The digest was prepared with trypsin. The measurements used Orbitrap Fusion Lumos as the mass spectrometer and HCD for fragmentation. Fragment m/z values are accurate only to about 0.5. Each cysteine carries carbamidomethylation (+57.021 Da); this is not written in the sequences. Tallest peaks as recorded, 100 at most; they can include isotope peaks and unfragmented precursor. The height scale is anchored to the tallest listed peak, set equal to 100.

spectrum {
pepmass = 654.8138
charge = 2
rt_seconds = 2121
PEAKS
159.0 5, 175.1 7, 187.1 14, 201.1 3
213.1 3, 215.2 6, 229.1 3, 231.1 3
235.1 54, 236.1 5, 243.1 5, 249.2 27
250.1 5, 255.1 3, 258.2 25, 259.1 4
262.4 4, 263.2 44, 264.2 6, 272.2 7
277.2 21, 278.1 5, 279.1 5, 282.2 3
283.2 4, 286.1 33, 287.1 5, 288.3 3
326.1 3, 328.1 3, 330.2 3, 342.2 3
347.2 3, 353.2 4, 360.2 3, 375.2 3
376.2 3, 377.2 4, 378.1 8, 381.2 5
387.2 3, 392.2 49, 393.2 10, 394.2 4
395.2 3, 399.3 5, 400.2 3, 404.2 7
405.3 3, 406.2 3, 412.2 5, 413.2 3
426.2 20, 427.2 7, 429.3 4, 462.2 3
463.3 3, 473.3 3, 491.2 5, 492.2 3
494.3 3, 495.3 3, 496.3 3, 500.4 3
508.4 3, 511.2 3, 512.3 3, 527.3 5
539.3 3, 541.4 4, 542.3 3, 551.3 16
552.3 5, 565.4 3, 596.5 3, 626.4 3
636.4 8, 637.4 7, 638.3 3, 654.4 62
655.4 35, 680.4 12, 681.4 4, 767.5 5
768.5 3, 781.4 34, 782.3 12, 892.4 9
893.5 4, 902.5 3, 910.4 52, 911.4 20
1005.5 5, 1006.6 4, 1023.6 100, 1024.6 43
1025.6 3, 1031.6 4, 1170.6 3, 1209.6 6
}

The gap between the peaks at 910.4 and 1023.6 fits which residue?
Subtraction gives 113.2, which matches the residue mass of leucine or isoleucine (L/I) (113.1).

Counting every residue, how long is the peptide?
Residues: 11.

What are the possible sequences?
VWLETEFGGDR 0.99

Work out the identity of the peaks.
159.0 immonium W, 175.1 y1, 258.2 a2, 272.2 y2-H2O, 286.1 b2, 330.2 y3-NH3, 347.2 y3, 381.2 b3-H2O, 387.2 y4-NH3, 399.3 b3, 404.2 y4, 500.4 a4, 551.3 y5, 552.3 y5 M+1, 680.4 y6, 681.4 y6 M+1, 781.4 y7, 782.3 y7 M+1, 892.4 y8-H2O, 910.4 y8, 911.4 y8 M+1, 1005.5 y9-H2O, 1023.6 y9, 1024.6 y9 M+1, 1209.6 y10

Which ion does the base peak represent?
At m/z 1023.6: y9, corresponding to the last 9 residues (LETEFGGDR), charge 1+.

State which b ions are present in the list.
b2 and b3.

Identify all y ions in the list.
y1, y3, y4, y5, y6, y7, y8, y9 and y10.